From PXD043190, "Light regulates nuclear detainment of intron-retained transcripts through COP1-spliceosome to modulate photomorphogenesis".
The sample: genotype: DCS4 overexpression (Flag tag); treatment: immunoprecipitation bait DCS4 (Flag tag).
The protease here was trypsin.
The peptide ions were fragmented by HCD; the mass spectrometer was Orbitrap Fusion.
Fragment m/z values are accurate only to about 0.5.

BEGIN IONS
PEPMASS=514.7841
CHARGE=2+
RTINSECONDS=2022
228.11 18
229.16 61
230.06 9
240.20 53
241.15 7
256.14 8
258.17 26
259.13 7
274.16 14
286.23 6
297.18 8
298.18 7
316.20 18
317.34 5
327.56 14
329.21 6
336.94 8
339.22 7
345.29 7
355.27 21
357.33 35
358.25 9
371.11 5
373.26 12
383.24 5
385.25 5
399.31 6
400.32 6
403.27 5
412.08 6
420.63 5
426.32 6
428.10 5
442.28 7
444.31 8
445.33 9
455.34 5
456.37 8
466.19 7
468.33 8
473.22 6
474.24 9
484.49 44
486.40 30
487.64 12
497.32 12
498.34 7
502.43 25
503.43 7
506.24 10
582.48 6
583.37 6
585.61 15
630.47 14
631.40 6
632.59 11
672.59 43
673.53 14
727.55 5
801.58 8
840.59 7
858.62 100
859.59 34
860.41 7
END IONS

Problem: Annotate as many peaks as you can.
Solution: 228.11 -> b3, 229.16 -> y2, 357.33 -> b4 or y3, 426.32 -> b5-H2O, 444.31 -> b5, 468.33 -> y4-H2O, 486.40 -> y4, 506.24 -> precursor-H2O++, 585.61 -> y5, 672.59 -> y6, 673.53 -> y6 13C, 801.58 -> y7, 840.59 -> y8-H2O, 858.62 -> y8, 859.59 -> y8 13C

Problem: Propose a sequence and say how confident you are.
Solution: AVGESVEKPL 0.99

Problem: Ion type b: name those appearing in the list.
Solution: b3 and b5.